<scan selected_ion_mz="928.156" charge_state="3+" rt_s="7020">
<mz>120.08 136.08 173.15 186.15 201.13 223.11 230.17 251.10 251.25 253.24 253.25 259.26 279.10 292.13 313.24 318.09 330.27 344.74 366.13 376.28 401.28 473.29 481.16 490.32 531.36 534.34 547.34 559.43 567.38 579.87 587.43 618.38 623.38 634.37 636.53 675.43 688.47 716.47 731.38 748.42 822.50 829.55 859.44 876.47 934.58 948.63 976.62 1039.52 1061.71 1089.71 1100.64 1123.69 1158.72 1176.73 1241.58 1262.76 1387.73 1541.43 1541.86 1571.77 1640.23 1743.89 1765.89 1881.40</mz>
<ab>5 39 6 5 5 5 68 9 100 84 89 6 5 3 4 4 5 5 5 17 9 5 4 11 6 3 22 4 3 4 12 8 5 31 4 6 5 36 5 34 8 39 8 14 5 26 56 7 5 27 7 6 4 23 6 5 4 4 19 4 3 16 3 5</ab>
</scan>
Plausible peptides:
#1 [+229.1629]-K[+229.1629]ELFISSYDSDYQNSGNK[+229.1629] (prob. 99%)
PTMs: a TMT 6/10/11-plex tag on the N-terminus, a TMT 6/10/11-plex tag on K1 and a TMT 6/10/11-plex tag on K18
Share of listed intensity explained: 56%
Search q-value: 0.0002
Source protein: Hemicentin (MGAL_10B080493, A0A8B6D6P0)
Location: 1738-1755
Species: Mytilus galloprovincialis
Precursor neutral mass: 2781.446 Da
Matched peaks: 120.08 [immonium F]; 136.08 [immonium Y]; 223.11 [internal-SY-CO]; 230.17 [whole tag]; 251.10 [internal-SY]; 279.10 [internal-YD]; 292.13 [internal-YQ]; 318.09 [internal-DSD]; 366.13 [internal-SYD]; 376.28 [y1]; 473.29 [y2-NH3]; 481.16 [internal-YDSD]; 490.32 [y2]; 547.34 [y3]; 559.43 [a1]; 579.87 [b6-H2O++]; 587.43 [b1]; 623.38 [b7-H2O++]; 634.37 [y4]; 688.47 [a2]; 716.47 [b2]; 731.38 [y5-NH3]; 748.42 [y5]; 829.55 [b3]; 859.44 [y6-NH3]; 876.47 [y6]; 948.63 [a4]; 976.62 [b4]; 1061.71 [a5]; 1089.71 [b5]; 1158.72 [b6-H2O]; 1176.73 [b6]; 1541.86 [b9]

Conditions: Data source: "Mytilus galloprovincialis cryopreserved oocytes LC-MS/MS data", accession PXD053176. The sample comes from Mytilus galloprovincialis. The peptides result from digestion with trypsin. Analysis was carried out on LTQ Orbitrap Elite.